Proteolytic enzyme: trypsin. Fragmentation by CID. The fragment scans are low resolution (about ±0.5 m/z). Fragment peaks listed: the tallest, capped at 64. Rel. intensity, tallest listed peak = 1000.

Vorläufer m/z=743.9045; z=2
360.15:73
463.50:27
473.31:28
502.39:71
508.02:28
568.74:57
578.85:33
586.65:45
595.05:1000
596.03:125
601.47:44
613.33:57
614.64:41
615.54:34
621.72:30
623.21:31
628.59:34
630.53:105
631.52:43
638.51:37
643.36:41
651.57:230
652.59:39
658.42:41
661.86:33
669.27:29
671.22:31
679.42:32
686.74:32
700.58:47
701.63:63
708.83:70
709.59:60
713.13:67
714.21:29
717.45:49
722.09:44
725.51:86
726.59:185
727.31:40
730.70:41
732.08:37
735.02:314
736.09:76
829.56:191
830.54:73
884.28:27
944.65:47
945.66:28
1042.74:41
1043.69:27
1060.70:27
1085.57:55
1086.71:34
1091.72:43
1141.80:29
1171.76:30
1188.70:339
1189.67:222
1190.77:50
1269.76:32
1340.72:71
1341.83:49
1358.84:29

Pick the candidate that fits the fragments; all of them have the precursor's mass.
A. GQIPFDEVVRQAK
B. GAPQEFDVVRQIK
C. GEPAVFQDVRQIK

Option: A; peptide: GQIPFDEVVRQAK. Matched b and y ions per candidate: 14 for A, 9 for B and 5 for C.

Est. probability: 99%
Explained peaks:
  502.39 y4+
  595.05 y10++
  601.47 y5+
  651.57 y11++
  658.42 b6+
  700.58 y6+
  735.02 precursor-H2O++
  829.56 y7+
  830.54 y7+ isotope
  944.65 y8+
  945.66 y8+ isotope
  1091.72 y9+
  1141.80 b10+
  1171.76 y10-NH3+
  1188.70 y10+
  1189.67 y10+ isotope
  1269.76 b11+
  1340.72 b12+
  1341.83 b12+ isotope